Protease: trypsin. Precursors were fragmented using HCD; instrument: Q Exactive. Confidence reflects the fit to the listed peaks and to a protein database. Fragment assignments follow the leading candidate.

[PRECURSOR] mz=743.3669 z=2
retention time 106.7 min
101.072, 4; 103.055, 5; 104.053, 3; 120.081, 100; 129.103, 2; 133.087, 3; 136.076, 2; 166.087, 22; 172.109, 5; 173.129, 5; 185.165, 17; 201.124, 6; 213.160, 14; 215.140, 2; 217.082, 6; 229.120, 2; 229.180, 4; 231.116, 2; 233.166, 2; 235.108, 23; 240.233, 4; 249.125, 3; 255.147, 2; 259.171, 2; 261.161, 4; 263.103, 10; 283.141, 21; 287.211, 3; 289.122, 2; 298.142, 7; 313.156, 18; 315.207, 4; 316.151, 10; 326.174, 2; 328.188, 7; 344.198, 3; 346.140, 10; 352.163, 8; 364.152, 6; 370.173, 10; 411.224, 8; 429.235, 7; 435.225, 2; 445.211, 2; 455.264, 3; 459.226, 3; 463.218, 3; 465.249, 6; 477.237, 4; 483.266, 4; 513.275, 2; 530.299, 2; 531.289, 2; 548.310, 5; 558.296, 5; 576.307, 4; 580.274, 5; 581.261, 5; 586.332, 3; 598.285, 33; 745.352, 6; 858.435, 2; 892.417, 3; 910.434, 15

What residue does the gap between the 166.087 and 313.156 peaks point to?
Taking the difference yields 147.069, in agreement with phenylalanine (F), residue mass 147.068.

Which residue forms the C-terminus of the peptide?
Phenylalanine (F)

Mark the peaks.
166.087: y1
313.156: y2
910.434: y8
213.160: b2
328.188: b3
429.235: b4
576.307: b5
858.435: b8
892.417: y8-H2O
411.224: b4-H2O
558.296: b5-H2O
185.165: a2
548.310: a5
173.129: internal SI-CO
201.124: internal SI
217.082: internal DT
229.120: internal ID
231.116: internal TF-H2O
235.108: internal DF-CO
249.125: internal TF
263.103: internal DF
283.141: internal PGQ
298.142: internal VDT-H2O
316.151: internal VDT
346.140: internal DTF-H2O
364.152: internal DTF
370.173: internal PGQS
463.218: internal VDTF
598.285: internal PGQSID
101.072: immonium Q
120.081: immonium F

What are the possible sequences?
LVDTFPGQSIDFF
Confidence in the match: 99%